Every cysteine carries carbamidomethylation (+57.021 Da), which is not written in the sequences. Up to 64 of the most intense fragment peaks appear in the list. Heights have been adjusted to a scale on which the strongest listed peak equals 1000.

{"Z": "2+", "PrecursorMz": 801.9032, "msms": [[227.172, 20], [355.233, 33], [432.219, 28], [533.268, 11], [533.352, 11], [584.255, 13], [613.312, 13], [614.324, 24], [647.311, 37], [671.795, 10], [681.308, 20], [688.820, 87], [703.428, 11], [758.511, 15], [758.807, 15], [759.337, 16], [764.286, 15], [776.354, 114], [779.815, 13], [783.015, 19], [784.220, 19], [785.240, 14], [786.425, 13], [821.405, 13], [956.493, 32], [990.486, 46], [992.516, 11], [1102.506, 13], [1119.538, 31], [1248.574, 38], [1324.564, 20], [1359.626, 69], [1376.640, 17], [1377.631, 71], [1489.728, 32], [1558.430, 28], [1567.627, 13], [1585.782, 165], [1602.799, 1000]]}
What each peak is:
y3 +EQR 432.22
y4 +T 533.27
y5 +N 647.31
y6 +E 776.35
y7 +K[hydroxyisobutyryl] 990.49
y8 +E 1119.54
y9 +E 1248.57
y10 +Q 1376.64
y10^2+ 688.82
y11 +I 1489.73
b2 +LI 227.17
b3 +Q 355.23
b5 +EE 613.31
b7 +K[hydroxyisobutyryl]E 956.49
y6-NH3 759.34
y8-NH3 1102.51
y10-NH3 1359.63
precursor 1602.80
ID: LIQEEK[hydroxyisobutyryl]ENTEQR (confidence 90%)
Formula: C66H111N19O27; Monoisotopic mass: 1601.7897 Da; Backbone bonds with an ion: 9 of 11; Organism: Mus musculus; Measured neutral mass: 1601.792 Da; Stretches of unproven order: E10-R12

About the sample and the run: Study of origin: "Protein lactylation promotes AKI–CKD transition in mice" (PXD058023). This sample is of Mus musculus origin. Conditions of this sample: material: kidney. The protein sample was treated with trypsin for digestion. Instrument = timsTOF Pro. Multiply charged fragments may be listed at their singly charged m/z, since the data were charge-deconvoluted.